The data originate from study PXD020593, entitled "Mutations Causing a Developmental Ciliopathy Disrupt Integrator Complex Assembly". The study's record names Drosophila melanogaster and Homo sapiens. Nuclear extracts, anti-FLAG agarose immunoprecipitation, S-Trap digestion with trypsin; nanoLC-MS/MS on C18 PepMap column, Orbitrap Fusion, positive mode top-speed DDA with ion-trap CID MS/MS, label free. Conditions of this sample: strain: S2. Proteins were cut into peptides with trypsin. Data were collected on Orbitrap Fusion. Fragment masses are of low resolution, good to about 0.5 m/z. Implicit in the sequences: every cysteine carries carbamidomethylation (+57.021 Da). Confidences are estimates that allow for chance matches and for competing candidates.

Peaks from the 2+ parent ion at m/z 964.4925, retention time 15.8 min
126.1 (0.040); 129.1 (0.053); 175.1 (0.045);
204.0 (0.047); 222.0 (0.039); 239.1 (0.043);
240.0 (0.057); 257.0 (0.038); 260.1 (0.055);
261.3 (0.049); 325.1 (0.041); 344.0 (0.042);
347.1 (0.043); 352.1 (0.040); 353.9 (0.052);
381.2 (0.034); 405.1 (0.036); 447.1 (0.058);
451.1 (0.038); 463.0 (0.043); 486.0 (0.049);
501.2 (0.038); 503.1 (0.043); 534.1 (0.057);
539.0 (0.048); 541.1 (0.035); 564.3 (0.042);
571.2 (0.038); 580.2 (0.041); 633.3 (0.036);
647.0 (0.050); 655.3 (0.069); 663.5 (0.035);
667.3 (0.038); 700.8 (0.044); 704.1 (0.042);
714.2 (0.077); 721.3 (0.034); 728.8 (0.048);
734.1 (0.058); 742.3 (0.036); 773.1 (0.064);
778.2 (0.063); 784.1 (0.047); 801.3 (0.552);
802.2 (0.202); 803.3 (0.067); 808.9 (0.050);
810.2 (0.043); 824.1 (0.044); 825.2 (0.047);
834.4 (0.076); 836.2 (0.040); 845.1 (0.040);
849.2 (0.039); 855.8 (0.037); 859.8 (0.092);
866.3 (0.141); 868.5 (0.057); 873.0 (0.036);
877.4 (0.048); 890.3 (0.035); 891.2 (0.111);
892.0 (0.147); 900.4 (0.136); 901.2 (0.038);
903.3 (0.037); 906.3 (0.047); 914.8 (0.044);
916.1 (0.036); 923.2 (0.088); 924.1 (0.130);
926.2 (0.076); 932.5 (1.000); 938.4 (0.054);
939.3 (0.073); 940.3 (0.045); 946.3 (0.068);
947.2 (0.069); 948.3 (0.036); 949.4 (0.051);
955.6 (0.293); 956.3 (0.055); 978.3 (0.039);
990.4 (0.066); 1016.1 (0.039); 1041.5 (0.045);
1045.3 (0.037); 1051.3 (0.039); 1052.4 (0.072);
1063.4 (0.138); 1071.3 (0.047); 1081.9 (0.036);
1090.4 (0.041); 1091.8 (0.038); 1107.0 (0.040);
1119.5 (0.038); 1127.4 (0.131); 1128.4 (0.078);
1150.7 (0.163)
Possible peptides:
1. KQM(ox)VCDVLHPGLSSVNK (near certain)
Elemental formula: C81H138N24O26S2
Theoretical neutral mass: 1926.9656 Da
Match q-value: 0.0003
Protein match: 40S ribosomal protein S24 (RpS24, Q9W229)
Fragment ions:
| m/z | ion |
|---|---|
| 239.1 | b2-H2O |
| 240.0 | b2-NH3 |
| 257.0 | b2 |
| 447.1 | y4 |
| 503.1 | b4 |
| 534.1 | y5 |
| 778.2 | b6 |
| 801.3 | y8 |
| 802.2 | y8 M+1 |
| 877.4 | b7 |
| 900.4 | y16²⁺ |
| 938.4 | y9 |
| 955.6 | p-H2O²⁺ |
| 990.4 | b8 |
| 1127.4 | b9 |
| 1128.4 | b9 M+1 |
| 1150.7 | y11 |